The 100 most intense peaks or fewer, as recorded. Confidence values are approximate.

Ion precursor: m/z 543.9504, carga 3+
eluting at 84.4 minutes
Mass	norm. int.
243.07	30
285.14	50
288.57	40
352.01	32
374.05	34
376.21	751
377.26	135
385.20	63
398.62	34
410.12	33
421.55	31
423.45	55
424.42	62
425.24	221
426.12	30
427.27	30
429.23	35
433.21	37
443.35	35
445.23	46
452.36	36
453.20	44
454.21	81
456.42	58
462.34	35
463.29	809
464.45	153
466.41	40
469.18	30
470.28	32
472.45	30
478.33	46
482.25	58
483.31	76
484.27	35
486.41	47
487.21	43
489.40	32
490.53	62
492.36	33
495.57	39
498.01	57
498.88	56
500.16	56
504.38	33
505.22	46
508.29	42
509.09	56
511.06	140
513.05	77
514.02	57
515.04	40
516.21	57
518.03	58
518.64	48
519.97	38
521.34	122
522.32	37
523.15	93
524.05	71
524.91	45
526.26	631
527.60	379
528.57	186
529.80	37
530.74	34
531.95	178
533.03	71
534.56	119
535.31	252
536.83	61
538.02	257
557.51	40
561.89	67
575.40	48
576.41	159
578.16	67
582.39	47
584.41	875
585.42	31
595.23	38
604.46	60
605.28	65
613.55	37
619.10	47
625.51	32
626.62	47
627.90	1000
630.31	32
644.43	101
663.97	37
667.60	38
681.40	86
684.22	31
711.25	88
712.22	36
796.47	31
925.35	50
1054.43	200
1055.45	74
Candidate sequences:
1) HVMDVVDEELSK[TMT6plex] (secure, 99%)
Mods: a TMT 6/10/11-plex tag on K12; Elemental formula: C67[13C]4H117N16[15N]O24S; Monoisotopic mass: 1628.8283 Da; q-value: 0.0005; Observed mass: 1628.829 Da
Peak annotations: 376.21 is y1, 377.26 is y1 iso1, 454.21 is b8-H2O^2, 463.29 is y2, 464.45 is y2 iso1, 527.60 is b9^2, 538.02 is precursor-H2O^3, 576.41 is y3, 584.41 is b10^2, 627.90 is b11^2, 681.40 is b6, 925.35 is b8, 1054.43 is b9, 1055.45 is b9 iso1

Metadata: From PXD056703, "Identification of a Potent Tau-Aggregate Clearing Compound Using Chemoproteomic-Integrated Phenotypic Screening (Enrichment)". Sample from Homo sapiens. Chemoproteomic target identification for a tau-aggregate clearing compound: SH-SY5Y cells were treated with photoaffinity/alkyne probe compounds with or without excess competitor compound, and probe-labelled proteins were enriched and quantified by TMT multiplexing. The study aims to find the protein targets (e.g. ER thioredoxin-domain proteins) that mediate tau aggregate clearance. Experimental condition: strain: SH-SY5Y; material: cell lysate; extract: streptavidin enrichment of probe-labelled proteins. The proteins were cleaved with trypsin. Mass spectrometer Orbitrap Fusion Lumos, fragmentation CID. Fragment masses are of low resolution, good to about 0.5 m/z.